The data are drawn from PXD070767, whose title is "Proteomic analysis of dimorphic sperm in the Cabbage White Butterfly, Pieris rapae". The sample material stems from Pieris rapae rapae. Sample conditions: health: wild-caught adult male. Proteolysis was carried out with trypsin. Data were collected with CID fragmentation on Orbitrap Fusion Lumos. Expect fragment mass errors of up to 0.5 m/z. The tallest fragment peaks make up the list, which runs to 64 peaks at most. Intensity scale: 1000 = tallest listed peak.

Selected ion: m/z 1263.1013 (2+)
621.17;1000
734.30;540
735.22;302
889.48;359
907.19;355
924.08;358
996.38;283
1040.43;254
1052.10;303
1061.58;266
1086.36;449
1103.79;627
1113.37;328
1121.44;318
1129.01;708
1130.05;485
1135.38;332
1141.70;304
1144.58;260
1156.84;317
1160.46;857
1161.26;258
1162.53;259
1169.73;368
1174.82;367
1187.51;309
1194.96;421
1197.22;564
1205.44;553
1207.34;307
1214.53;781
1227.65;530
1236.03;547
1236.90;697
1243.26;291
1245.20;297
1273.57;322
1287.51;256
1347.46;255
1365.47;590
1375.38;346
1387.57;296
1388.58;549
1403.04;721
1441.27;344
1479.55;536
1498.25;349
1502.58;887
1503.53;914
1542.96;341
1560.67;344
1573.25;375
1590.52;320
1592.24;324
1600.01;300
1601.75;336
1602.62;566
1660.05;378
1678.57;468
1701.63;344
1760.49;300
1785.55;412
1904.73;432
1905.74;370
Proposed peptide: NSPFTYDVVDNLGNAAIIAENC(cam)K (0.50); or NSPFTYDVVDNIGNAAIIAENC(cam)K (0.50)
Ions assigned (top candidate):
| m/z | ion |
|---|---|
| 621.17 | y5 |
| 1503.53 | y14 isotope |
| 1502.58 | y14 |
| 1160.46 | y11 |
| 1365.47 | b12 |
| 734.30 | y6 |
| 1678.57 | b16 |
| 1904.73 | b18 |
| 1905.74 | b18 isotope |
| 1601.75 | y15 |
| 1273.57 | y12 |
| 1121.44 | b10-NH3 |
| 735.22 | y6 isotope |
| 1387.57 | y13 |
| 1162.53 | y21^2+ |
| 1161.26 | y11 isotope |
| 1347.46 | b12-H2O |
| 1040.43 | y19^2+ |